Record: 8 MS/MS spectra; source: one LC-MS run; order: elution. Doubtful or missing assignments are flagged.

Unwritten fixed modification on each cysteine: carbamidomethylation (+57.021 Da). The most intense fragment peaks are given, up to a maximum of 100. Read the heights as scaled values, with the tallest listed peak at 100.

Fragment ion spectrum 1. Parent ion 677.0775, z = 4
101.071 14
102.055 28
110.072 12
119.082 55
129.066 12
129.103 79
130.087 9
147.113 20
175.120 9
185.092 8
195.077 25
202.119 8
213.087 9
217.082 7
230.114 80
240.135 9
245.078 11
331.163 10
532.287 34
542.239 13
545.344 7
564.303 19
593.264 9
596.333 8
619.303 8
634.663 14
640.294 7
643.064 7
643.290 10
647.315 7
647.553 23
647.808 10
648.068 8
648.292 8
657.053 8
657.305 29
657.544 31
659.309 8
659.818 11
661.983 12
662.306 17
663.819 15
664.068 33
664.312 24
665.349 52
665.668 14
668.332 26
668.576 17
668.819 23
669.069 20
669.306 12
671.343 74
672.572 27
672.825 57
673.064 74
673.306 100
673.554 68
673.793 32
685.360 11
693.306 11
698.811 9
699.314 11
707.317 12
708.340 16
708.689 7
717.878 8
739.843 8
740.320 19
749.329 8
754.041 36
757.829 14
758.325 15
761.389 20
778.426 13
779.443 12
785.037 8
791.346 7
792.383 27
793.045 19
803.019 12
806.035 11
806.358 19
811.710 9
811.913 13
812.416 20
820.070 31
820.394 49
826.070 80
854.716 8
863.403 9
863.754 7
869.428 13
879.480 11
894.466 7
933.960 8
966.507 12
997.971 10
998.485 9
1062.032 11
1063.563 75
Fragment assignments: 101.071 imm Q, 102.055 imm E, 110.072 imm H, 129.103 y1-H2O, 130.087 y1-NH3, 147.113 y1, 202.119 a2, 213.087 b2-NH3, 230.114 b2, 331.163 b3, 532.287 y11^2+, 542.239 b9^2+, 564.303 y6, 596.333 y12^2+, 643.290 b17^3+, 665.349 y7, 672.572 p-H2O^4+, 672.825 p-NH3^4+, 693.306 b12^2+, 708.689 y20^3+, 717.878 y14^2+, 757.829 b13^2+, 758.325 b13^2+ isotope, 761.389 y15^2+, 778.426 y8, 792.383 y22^3+, 811.913 y16^2+, 812.416 y16^2+ isotope, 826.070 y23^3+, 869.428 y17^2+, 879.480 y9, 933.960 y18^2+, 966.507 y10, 998.485 y19^2+, 1063.563 y11
Leading candidate: TQTNHKEEN(+0.98)TSNEKPSTITSATSAK
Estimated confidence: 0.90
Could also be: TQTN(+0.98)HKEENTSNEKPSTITSATSAK [0.10]

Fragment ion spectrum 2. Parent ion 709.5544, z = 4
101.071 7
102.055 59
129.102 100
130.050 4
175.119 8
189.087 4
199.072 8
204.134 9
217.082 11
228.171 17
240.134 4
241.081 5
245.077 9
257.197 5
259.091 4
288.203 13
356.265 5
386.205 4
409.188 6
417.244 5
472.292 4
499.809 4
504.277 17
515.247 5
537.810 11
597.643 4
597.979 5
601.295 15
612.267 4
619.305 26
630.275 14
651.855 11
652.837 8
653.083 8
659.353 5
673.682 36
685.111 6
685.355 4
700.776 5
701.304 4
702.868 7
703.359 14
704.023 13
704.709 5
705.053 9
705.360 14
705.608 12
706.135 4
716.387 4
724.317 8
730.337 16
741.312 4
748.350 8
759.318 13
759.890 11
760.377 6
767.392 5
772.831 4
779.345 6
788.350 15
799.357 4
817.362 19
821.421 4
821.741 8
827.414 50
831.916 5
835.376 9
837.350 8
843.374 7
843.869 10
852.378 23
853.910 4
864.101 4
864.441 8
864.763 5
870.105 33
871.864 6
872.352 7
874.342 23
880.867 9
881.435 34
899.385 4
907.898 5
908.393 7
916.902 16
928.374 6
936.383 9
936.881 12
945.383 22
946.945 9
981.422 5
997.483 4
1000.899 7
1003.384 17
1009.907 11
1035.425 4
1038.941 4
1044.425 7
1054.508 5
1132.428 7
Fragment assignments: 101.071 imm Q, 102.055 imm E, 175.119 y1, 189.087 internal-ES-CO, 199.072 internal-ES(-18.01), 217.082 internal-ES, 240.134 b2-NH3, 241.081 internal-EE-H2O, 245.077 internal-ED, 259.091 internal-EE, 288.203 y2, 386.205 b3, 409.188 y7^2+, 417.244 y3, 504.277 y4, 515.247 b4, 601.295 y5-H2O, 612.267 b5-H2O, 619.305 y5, 630.275 b5, 705.053 p-H2O^4+, 724.317 y12^2+, 730.337 y6-H2O, 741.312 b6-H2O, 748.350 y6, 759.318 b6, 772.831 b12^2+, 779.345 y13-H2O^2+, 788.350 y13^2+, 799.357 y7-H2O, 817.362 y7, 837.350 b13^2+, 843.374 y14-H2O^2+, 843.869 y14-NH3^2+, 852.378 y14^2+, 871.864 b14-H2O^2+, 872.352 b14-NH3^2+, 874.342 b7, 880.867 b14^2+, 907.898 y15-H2O^2+, 908.393 y15-NH3^2+, 916.902 y15^2+, 936.383 b15-H2O^2+, 936.881 b15-NH3^2+, 945.383 b15^2+, 981.422 y16^2+, 1000.899 b16-H2O^2+, 1003.384 b8, 1009.907 b16^2+, 1035.425 b17-H2O^2+, 1038.941 y17^2+, 1044.425 b17^2+, 1132.428 b9
Leading candidate: KQEEDEDEEQQRESEES(-18.01)EDSELR
Estimated confidence: 0.75
Could also be: KQEEDEDEEQQRESEESE(-18.01)DSELR [0.05]

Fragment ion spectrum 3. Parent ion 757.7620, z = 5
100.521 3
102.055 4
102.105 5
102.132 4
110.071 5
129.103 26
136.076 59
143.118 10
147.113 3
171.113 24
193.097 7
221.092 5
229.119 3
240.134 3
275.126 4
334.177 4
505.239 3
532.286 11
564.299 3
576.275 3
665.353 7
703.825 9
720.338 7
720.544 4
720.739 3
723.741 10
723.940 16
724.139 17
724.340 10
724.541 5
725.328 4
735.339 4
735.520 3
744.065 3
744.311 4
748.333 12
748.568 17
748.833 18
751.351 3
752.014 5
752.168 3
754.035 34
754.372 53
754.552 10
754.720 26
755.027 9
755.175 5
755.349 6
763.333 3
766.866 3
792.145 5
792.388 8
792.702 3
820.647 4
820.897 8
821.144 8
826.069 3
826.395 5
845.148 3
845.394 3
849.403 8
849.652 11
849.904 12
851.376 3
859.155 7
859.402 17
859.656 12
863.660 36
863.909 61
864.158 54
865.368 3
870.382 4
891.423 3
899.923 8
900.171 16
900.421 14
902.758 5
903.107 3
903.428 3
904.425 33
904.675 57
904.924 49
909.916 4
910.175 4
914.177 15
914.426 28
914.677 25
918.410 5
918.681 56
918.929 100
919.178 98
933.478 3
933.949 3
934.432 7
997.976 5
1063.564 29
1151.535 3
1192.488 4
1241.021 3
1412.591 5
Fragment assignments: 102.055 imm E, 110.071 imm H, 129.103 y1-H2O, 136.076 imm Y, 143.118 a2, 147.113 y1, 171.113 b2, 334.177 b3, 532.286 y11^2+, 564.299 y6, 665.353 y7, 754.035 y21^3+, 754.372 y21^3+ isotope, 997.976 y19^2+, 1063.564 y11
Leading candidate: LGYGDDTTEKTQTNHKEENTSNEKPSTITSATSAK at M+1
Estimated confidence: 0.15
Could also be: LGYGDDTTEKTQTN(+0.98)HKEENTSNEKPSTITSATSAK [0.15]; LGYGDDTTEKTQTNHKEEN(+0.98)TSNEKPSTITSATSAK [0.10]; LGYGDDTTEKTQTNHKEENTSN(+0.98)EKPSTITSATSAK [0.10]

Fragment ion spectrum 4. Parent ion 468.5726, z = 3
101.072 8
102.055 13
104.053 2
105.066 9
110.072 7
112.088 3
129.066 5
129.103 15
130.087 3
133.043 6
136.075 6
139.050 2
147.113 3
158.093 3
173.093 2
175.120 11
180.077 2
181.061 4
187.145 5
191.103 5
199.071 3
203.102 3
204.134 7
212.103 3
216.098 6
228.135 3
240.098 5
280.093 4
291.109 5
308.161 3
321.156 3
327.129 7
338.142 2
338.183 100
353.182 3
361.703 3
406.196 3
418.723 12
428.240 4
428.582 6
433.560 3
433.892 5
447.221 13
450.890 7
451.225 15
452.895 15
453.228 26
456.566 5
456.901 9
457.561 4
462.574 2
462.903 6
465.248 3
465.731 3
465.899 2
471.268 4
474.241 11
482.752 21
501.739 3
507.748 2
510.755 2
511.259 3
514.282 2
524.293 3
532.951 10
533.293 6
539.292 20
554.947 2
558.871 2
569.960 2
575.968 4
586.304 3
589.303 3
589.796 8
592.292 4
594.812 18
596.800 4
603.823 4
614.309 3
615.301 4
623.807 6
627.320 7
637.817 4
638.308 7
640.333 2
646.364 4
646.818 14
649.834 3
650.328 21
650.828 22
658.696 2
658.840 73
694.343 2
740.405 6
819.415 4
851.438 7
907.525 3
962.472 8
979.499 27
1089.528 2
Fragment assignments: 101.072 imm Q, 112.088 imm R-NH3, 136.075 imm Y, 158.093 y1-NH3, 175.120 y1, 199.071 b2-NH3, 212.103 internal-QQ(-17.03)-CO, 216.098 b2, 228.135 internal-NL, 240.098 internal-QQ(-17.03), 321.156 y2-NH3, 327.129 b3, 338.183 y2, 353.182 y5-NH3^2+, 361.703 y5^2+, 418.723 y6^2+, 462.574 p-H2O^3+, 462.903 p-NH3^3+, 474.241 y7-NH3^2+, 482.752 y7^2+, 539.292 y8^2+, 586.304 y9-NH3^2+, 592.292 y4-NH3, 594.812 y9^2+, 615.301 b10^2+, 649.834 y10-H2O^2+, 650.328 y10-NH3^2+, 650.828 y10-NH3^2+ isotope, 658.840 y10^2+, 819.415 y6-NH3
Leading candidate: SQQ(-17.03)LQNLRDYR
Estimated confidence: 0.75

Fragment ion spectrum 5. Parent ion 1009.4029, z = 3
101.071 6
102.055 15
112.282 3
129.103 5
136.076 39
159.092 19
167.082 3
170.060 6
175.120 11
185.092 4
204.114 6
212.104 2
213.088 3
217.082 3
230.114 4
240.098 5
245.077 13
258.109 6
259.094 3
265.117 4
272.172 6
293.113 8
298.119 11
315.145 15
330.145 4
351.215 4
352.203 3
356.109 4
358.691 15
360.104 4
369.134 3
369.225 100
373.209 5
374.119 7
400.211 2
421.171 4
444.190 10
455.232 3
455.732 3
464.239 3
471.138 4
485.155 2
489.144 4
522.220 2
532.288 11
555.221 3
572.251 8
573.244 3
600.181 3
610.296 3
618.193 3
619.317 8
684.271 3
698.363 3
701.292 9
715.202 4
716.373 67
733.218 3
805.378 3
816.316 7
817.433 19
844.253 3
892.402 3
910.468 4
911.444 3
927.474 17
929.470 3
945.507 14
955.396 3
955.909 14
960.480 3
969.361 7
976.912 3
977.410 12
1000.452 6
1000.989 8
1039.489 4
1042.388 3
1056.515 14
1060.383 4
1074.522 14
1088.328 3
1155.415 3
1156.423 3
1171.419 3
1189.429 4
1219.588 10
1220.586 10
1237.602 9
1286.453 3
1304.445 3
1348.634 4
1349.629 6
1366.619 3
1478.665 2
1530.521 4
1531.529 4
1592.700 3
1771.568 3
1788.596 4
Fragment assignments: -
Leading candidate: not identified

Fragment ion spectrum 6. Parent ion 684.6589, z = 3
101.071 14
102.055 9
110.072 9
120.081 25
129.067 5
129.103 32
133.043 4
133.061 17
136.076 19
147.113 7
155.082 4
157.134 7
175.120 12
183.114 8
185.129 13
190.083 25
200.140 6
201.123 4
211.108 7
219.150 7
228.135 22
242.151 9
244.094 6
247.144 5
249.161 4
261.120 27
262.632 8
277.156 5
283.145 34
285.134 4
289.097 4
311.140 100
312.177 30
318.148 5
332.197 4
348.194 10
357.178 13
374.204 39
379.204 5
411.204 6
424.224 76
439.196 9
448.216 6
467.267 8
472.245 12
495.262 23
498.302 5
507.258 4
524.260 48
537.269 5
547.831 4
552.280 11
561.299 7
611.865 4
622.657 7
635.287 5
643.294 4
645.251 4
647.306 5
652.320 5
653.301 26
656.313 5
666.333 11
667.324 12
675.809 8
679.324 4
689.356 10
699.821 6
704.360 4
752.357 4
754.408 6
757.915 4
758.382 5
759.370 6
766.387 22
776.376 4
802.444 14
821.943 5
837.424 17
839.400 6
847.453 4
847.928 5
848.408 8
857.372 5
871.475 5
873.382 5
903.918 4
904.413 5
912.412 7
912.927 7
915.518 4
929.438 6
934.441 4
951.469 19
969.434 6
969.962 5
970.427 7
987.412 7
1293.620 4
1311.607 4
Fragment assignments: 101.071 imm Q, 102.055 imm E, 110.072 imm H, 133.043 imm C(cam), 175.120 y1, 200.140 a2, 211.108 b2-NH3, 228.135 b2, 262.632 y4^2+, 312.177 y2, 318.148 y5-H2O^2+, 357.178 b3, 524.260 y4, 635.287 y5-H2O, 647.306 y11^2+, 653.301 y5, 759.370 y13-NH3^2+, 766.387 y6, 837.424 y7, 839.400 y14-NH3^2+, 873.382 b7, 903.918 y15-NH3^2+, 904.413 y15-NH3^2+ isotope, 912.412 y15^2+, 934.441 y8-NH3, 951.469 y8, 969.434 y16^2+, 987.412 b8, 1293.620 y11
Leading candidate: LNECQLN(+0.98)NLNALEPDHR at M+1
Estimated confidence: 0.85

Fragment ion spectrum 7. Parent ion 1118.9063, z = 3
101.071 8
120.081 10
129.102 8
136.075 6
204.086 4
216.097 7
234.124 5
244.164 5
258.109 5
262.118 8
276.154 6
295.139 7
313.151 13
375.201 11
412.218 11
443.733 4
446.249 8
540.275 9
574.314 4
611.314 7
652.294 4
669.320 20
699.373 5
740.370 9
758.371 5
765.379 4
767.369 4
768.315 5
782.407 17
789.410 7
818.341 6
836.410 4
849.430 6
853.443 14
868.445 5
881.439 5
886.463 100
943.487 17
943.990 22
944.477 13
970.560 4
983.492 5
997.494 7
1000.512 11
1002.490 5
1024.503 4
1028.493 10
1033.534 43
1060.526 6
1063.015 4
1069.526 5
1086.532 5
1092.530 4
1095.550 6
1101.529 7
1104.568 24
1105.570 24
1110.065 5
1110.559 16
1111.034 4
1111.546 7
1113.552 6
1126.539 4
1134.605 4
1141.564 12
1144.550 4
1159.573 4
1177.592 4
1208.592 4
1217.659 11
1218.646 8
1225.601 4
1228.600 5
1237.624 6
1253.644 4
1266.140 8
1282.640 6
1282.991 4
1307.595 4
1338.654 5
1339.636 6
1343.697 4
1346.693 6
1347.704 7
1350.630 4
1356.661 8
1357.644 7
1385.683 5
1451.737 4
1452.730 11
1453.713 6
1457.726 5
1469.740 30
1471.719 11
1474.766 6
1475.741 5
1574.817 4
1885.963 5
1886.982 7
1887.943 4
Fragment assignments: 101.071 imm Q, 120.081 imm F, 129.102 y1-H2O, 216.097 internal-SQ, 234.124 a2, 258.109 internal-QE, 262.118 b2, 276.154 y2, 295.139 internal-PSQ-H2O, 313.151 internal-PSQ, 375.201 b3, 412.218 internal-PSQV, 443.733 y9^2+, 540.275 internal-PSQVQ, 574.314 y5, 669.320 internal-PSQVQE, 789.410 y8, 868.445 y9-H2O, 886.463 y9, 943.487 y18^2+, 943.990 y18^2+ isotope, 1028.493 b10, 1033.534 y10, 1104.568 y11, 1105.570 y11 isotope, 1141.564 b11, 1217.659 y12, 1228.600 b12, 1338.654 b13-H2O, 1339.636 b13-NH3, 1346.693 y13, 1347.704 y13 isotope, 1356.661 b13, 1451.737 b14-H2O, 1452.730 b14-NH3, 1457.726 y14-NH3, 1469.740 b14, 1474.766 y14, 1885.963 y18, 1886.982 y18 isotope
Leading candidate: NFLAGS(-18.01)QDNVISQIPSQVQELAFPGSAQAVEK
Estimated confidence: 0.40
Could also be: NFLAGSQD(-18.01)NVISQIPSQVQELAFPGSAQAVEK [0.20]; NFLAGSQDNVIS(-18.01)QIPSQVQELAFPGSAQAVEK [0.20]

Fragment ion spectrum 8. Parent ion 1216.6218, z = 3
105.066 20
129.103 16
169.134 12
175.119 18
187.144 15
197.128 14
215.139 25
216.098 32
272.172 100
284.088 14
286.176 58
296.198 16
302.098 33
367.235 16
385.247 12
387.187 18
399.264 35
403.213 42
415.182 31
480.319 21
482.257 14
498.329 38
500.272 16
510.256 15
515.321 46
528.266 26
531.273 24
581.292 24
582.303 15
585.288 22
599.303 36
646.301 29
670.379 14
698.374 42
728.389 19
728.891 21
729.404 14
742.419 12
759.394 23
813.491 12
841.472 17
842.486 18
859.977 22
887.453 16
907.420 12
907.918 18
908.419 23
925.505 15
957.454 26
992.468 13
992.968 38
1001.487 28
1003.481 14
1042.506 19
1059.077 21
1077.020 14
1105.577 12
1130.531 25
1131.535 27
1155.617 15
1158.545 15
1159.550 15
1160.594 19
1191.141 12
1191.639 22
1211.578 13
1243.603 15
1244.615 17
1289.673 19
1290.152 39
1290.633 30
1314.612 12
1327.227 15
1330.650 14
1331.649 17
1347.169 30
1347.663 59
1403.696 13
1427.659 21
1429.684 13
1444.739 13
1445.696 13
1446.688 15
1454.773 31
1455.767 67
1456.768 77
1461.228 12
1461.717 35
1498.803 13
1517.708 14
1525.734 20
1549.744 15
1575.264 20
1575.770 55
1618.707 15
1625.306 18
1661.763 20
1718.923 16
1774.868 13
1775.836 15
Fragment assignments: 129.103 y1-H2O, 187.144 a2, 197.128 b2-H2O, 215.139 b2, 286.176 b3, 399.264 b4, 480.319 b5-H2O, 498.329 b5, 515.321 y5, 813.491 y8, 841.472 b8, 859.977 y15^2+, 925.505 y16^2+, 1059.077 y19^2+, 1289.673 y24^2+, 1347.169 y25^2+, 1347.663 y25^2+ isotope, 1403.696 y26^2+, 1461.228 y27^2+, 1461.717 y27^2+ isotope, 1525.734 y28^2+, 1575.264 y29^2+, 1575.770 y29^2+ isotope, 1718.923 y15
Leading candidate: TLALVVEDIDGSDSDGPIMPWTHWVVANIPATVK at M+1
Estimated confidence: 0.90

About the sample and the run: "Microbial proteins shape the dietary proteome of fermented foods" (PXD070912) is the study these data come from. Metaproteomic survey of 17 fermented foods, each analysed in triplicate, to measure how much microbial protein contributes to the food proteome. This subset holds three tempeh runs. Sample details: material: tempeh; extract: SDS lysate, S-Trap tryptic peptides. Enzyme: trypsin. The instrument was Orbitrap Exploris 480, and the fragmentation method was HCD.